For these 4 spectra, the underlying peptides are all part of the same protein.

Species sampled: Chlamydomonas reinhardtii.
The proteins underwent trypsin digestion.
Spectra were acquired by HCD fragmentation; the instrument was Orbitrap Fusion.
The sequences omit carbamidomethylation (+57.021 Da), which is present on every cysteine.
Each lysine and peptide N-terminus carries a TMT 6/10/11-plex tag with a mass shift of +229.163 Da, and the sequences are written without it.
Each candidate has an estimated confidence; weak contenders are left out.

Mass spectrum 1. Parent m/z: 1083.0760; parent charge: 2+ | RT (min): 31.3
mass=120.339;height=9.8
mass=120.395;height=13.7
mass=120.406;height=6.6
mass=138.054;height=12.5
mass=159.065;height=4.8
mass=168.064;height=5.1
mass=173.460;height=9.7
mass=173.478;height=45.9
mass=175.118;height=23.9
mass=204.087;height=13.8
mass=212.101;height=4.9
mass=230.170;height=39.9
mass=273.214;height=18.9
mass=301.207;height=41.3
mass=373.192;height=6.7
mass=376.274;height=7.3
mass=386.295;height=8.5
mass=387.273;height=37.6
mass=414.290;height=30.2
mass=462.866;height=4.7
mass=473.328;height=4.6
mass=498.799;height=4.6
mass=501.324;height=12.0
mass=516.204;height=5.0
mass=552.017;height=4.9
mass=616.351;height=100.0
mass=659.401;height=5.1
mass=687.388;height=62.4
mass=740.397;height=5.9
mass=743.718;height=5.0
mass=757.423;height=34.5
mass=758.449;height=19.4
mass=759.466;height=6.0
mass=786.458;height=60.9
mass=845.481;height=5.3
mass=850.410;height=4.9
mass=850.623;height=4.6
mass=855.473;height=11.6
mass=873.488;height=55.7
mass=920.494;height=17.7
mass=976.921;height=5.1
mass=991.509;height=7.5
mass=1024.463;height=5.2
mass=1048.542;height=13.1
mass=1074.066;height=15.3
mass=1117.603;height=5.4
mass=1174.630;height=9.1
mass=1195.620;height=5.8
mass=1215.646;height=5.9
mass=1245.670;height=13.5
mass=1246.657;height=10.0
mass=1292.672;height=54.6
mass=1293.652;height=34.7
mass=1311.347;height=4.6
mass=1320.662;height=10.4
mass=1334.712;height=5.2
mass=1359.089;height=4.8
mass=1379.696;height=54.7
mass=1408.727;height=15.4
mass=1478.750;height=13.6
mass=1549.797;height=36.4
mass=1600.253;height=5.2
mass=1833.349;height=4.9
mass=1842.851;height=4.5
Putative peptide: AISDAVSPFGAYPSADVLR
Match confidence: very high
Labelled peaks: 175.118 is y1 | 230.170 is whole tag | 273.214 is a1 | 301.207 is b1 | 386.295 is a2 | 387.273 is y3 | 414.290 is b2 | 473.328 is a3 | 501.324 is b3 | 616.351 is b4 | 687.388 is b5 | 740.397 is y7-NH3 | 757.423 is y7 | 786.458 is b6 | 855.473 is b7-H2O | 873.488 is b7 | 920.494 is y8 | 991.509 is y9 | 1048.542 is y10 | 1074.066 is precursor-H2O++ | 1117.603 is b9 | 1174.630 is b10 | 1195.620 is y11 | 1245.670 is b11 | 1292.672 is y12 | 1379.696 is y13 | 1408.727 is b12 | 1478.750 is y14 | 1549.797 is y15

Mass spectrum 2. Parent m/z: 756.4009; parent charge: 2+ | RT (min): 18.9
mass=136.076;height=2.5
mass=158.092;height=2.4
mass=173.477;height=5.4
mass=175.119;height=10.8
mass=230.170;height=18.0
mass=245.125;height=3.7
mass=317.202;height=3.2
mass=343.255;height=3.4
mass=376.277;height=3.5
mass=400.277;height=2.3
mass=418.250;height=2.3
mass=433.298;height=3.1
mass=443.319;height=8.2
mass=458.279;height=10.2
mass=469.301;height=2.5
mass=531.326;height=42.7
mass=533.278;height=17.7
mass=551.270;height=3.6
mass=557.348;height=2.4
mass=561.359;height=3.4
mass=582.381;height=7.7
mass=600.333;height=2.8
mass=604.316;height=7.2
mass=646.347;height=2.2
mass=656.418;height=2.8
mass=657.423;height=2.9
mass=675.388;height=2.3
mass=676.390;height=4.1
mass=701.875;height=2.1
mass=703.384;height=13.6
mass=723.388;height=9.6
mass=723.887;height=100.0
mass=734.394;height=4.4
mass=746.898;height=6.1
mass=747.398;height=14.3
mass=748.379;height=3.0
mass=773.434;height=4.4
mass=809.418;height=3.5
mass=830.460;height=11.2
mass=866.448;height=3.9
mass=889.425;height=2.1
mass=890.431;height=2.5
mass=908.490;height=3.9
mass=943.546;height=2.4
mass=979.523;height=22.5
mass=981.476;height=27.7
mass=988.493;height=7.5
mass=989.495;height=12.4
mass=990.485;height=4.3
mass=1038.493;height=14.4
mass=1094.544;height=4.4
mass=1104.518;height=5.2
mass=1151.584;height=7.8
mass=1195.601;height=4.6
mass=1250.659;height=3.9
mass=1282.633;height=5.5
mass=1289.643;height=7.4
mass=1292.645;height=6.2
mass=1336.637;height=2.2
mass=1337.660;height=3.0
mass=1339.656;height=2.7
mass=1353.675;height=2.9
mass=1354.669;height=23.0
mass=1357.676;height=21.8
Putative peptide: STDAVYDGLVSR
Match confidence: very high
Labelled peaks: 136.076 is Y immonium | 158.092 is y1-NH3 | 175.119 is y1 | 230.170 is whole tag | 245.125 is y2-NH3 | 317.202 is b1 | 418.250 is b2 | 531.326 is y5 | 533.278 is b3 | 604.316 is b4 | 646.347 is y6 | 675.388 is a5 | 703.384 is b5 | 747.398 is precursor-H2O++ | 809.418 is y7 | 866.448 is b6 | 908.490 is y8 | 979.523 is y9 | 981.476 is b7 | 1038.493 is b8 | 1094.544 is y10 | 1151.584 is b9 | 1195.601 is y11 | 1250.659 is b10

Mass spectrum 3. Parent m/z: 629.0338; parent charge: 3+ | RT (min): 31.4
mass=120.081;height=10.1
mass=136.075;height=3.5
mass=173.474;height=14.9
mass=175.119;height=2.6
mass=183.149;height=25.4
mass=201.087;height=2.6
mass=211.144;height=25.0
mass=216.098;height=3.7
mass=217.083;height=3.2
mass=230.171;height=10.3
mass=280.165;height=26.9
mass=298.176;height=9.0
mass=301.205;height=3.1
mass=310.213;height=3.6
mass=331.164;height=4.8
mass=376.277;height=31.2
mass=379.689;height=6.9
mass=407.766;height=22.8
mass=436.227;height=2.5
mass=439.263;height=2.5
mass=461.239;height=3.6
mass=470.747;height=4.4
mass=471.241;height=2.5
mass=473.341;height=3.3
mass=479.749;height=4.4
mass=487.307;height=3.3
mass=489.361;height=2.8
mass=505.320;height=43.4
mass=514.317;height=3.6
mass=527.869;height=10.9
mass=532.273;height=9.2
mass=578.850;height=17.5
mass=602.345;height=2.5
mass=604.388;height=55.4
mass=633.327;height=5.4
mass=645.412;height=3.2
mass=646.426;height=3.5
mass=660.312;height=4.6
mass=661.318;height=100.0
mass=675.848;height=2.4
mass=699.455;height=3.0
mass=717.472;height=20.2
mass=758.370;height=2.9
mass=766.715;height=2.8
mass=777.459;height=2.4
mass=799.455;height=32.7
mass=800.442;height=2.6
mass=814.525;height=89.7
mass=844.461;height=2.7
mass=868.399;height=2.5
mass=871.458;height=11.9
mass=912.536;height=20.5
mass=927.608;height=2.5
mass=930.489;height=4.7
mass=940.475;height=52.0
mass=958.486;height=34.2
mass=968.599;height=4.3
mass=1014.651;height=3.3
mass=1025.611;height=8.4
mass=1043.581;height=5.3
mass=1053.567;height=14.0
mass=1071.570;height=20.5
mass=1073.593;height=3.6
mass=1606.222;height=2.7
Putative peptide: ACAEPLSLPLVEK
Match confidence: very high
Labelled peaks: 183.149 is int PL-CO | 201.087 is int AE | 211.144 is int PL | 230.171 is whole tag | 280.165 is int PLS-H2O | 298.176 is int PLS | 301.205 is b1 | 310.213 is int PLV | 376.277 is y1 | 407.766 is y5++ | 461.239 is b2 | 487.307 is y2-H2O | 505.320 is y2 | 532.273 is b3 | 604.388 is y3 | 633.327 is a4 | 661.318 is b4 | 699.455 is y4-H2O | 717.472 is y4 | 758.370 is b5 | 814.525 is y5 | 871.458 is b6 | 927.608 is y6 | 930.489 is a7 | 940.475 is b7-H2O | 958.486 is b7 | 1014.651 is y7 | 1043.581 is a8 | 1053.567 is b8-H2O | 1071.570 is b8

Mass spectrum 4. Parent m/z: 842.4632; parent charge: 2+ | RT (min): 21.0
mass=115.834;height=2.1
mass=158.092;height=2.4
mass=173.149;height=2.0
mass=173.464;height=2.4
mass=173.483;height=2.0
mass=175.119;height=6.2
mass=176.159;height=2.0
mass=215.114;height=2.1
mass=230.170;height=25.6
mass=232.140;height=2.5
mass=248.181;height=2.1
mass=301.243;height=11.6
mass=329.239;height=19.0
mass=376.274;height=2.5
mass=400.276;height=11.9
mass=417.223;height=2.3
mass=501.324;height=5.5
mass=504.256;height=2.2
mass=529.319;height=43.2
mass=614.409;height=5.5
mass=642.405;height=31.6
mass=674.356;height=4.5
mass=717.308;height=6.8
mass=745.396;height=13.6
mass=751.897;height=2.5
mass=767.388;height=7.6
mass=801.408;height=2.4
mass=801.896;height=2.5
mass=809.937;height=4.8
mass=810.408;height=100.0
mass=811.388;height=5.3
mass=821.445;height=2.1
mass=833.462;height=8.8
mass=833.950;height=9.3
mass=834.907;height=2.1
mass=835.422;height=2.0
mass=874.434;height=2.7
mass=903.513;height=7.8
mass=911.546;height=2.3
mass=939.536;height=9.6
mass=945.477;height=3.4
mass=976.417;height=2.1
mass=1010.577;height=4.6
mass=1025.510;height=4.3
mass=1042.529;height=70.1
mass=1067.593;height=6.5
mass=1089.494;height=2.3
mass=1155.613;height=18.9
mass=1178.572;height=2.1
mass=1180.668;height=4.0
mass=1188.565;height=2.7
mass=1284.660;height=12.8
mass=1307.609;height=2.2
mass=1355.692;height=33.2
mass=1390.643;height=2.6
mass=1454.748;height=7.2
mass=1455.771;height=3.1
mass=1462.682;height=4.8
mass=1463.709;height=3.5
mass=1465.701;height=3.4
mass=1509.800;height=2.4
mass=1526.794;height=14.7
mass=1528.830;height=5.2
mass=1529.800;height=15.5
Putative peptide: VAELPAEAGLSGQGR
Match confidence: very high
Labelled peaks: 158.092 is y1-NH3 | 175.119 is y1 | 215.114 is y2-NH3 | 230.170 is whole tag | 232.140 is y2 | 301.243 is a1 | 329.239 is b1 | 400.276 is b2 | 417.223 is y4 | 501.324 is a3 | 504.256 is y5 | 529.319 is b3 | 614.409 is a4 | 642.405 is b4 | 674.356 is y7 | 745.396 is y8 | 833.462 is precursor-H2O++ | 833.950 is precursor-NH3++ | 874.434 is y9 | 911.546 is a7 | 939.536 is b7 | 945.477 is y10 | 1010.577 is b8 | 1025.510 is y11-NH3 | 1042.529 is y11 | 1067.593 is b9 | 1155.613 is y12 | 1180.668 is b10 | 1284.660 is y13 | 1355.692 is y14 | 1509.800 is b14

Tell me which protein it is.
Uncharacterized protein (CHLRE_17g707100v5, A0A2K3CPB5).